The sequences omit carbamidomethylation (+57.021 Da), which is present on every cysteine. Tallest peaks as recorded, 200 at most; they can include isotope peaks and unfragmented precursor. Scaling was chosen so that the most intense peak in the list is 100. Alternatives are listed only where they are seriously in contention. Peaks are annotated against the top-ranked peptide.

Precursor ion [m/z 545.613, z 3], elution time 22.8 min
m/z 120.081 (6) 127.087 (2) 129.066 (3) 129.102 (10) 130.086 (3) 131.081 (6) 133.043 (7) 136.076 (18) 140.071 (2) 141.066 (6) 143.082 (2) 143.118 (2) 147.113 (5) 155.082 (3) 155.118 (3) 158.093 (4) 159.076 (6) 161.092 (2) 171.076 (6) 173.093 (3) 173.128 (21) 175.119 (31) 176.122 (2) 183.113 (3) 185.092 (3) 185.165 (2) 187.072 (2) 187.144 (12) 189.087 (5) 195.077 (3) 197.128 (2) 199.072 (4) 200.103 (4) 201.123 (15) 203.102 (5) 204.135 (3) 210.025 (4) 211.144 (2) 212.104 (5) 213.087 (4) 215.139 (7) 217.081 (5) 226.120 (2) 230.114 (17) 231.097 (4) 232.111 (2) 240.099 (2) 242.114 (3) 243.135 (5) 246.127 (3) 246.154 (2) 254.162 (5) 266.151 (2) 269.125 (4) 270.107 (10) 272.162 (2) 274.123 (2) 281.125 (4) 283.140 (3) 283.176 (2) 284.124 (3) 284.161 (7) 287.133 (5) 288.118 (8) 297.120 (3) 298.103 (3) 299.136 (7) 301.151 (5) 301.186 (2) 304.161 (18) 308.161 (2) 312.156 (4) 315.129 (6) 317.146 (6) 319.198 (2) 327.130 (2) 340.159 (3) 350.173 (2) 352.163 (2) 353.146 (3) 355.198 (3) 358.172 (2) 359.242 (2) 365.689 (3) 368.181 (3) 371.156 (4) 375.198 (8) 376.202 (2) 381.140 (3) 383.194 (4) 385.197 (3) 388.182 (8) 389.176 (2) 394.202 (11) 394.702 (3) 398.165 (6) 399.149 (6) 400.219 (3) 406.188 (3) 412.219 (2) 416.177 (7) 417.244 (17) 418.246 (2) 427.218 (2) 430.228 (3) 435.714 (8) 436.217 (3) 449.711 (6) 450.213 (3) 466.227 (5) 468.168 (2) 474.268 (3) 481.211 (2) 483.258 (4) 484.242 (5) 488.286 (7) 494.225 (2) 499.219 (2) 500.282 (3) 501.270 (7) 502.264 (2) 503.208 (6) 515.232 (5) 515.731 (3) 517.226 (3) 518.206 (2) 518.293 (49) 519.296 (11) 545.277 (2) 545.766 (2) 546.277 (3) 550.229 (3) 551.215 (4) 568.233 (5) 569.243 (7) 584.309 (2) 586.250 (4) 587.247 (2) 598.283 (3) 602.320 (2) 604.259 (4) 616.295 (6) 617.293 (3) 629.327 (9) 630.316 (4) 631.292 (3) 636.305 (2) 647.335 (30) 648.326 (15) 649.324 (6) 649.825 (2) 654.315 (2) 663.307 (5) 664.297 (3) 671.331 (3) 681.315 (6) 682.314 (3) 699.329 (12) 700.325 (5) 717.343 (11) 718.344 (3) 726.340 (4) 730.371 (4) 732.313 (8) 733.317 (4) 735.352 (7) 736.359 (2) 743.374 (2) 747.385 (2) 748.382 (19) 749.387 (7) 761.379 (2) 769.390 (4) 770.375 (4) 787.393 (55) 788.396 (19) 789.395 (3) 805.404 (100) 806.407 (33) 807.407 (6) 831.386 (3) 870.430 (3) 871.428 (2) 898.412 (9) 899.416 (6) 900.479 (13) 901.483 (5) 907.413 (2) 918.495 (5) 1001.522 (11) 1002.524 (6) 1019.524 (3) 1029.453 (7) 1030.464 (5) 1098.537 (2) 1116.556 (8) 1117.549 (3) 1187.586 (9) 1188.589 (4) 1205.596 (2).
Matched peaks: y1 +R (175.119), y2 +E (304.161), y3 +L (417.244), y4 +T (518.293), y5 +E (647.335), y6 +T (748.382), y7 +G (805.404), y8 +I (918.495), y11 +ADT (1205.596), y14²⁺ +STQ (761.379), b2 +IS (201.123), b4 +TQ (430.228), b5 +A (501.270), b6 +D (616.295), b7 +T (717.343), y1-NH3 (158.093), y2-NH3 (287.133), y3-NH3 (400.219), y4-H2O (500.282), y5-H2O (629.327), y5-NH3 (630.316), y6-H2O (730.371), y6-H2O²⁺ (365.689), y7-H2O (787.393), y7-H2O²⁺ (394.202), y8-H2O (900.479), y9-H2O (1001.522), y10-H2O (1116.556), y11-H2O (1187.586), b2-H2O (183.113), b3-H2O (284.161), b4-H2O (412.219), b5-H2O (483.258), b5-NH3 (484.242), b6-H2O (598.283), b7-H2O (699.329), b9-NH3 (870.430), a2 (173.128), internal GT-CO (131.081), internal GT-H2O (141.066), internal GT (159.076), internal ST-CO (161.092), internal ST-H2O (171.076), internal AD (187.072), internal TI-CO (187.144), internal ST (189.087), internal TI-H2O (197.128), internal DT-H2O (199.072), internal QA (200.103), internal TE-CO (203.102), internal TQ-H2O (212.104), internal TE-H2O (213.087), internal TI (215.139), internal DT (217.081), internal TQ (230.114), internal TE (231.097), internal LE (243.135), internal ADT-H2O (270.107), internal TIG (272.162), internal TQA-H2O (283.140), internal ADT (288.118), internal STQ-H2O (299.136), internal TQA (301.151), internal QAD (315.129), internal STQ (317.146), internal STQA (388.182), internal TQAD (416.177), y1+i (176.122), y7-H2O²⁺+i (394.702), y3+i (418.246), y4+i (519.296), b6+i (617.293), b7+i (718.344), y6+i (749.387), y7-H2O+i (788.396), y7-H2O+2i (789.395), y7+i (806.407), y7+2i (807.407), b9-NH3+i (871.428), y8-H2O+i (901.483), y9-H2O+i (1002.524), y11-H2O+i (1188.589)
Suggested sequence: ISTQADTIGTETLER
Match probability: 99%
Modified residues: none | Matched intensity: 65% | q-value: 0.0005 | Species: Homo sapiens | Order not shown by the fragments: T3-Q4
Probable second peptide in the scan: RPHETGGYMLECVCLGNGK/4 at m/z 545.25, with y1 (147.113), y2 (204.135), b2 (254.162), y4 (375.198), y5 (488.286), b7 (735.352), y7 (747.385), b8 (898.412), y8 (907.413), b9 (1029.453)

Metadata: The origin of the sample is Homo sapiens. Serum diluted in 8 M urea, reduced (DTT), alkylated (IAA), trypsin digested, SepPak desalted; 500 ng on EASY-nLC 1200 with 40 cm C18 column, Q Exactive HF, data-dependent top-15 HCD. The sample: material: cord blood serum; clinical group: HLA-conferred type 1 diabetes risk; time: birth. Protein digestion was performed with trypsin. The instrument was Q Exactive HF, and the fragmentation method was HCD.